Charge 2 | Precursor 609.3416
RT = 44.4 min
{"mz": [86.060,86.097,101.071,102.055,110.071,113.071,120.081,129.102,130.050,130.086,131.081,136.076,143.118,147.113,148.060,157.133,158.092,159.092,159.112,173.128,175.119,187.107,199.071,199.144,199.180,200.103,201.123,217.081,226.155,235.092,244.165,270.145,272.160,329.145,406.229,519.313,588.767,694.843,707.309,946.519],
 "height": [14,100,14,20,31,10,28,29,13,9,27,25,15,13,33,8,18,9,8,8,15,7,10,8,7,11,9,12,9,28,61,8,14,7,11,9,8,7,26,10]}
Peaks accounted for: 86.10: Imm-L/I, 101.07: Imm-Q, 102.06: Imm-E, 129.10: y(1)-H2O, 130.09: y(1)-NH3, 131.08: a(1), 147.11: y(1), 244.17: a(2), 272.16: b(2), 329.15: internal-AQE, 406.23: y(4), 519.31: y(5), 946.52: y(9)
Plausible peptides: {"[+57.0215]-TLAQEVLGTTK": "very low"}
Neutral mass: 1216.669 Da

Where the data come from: Biological source: Escherichia coli. enzyme=trypsin. The mass spectrometer used was Q Exactive, with HCD as the fragmentation method.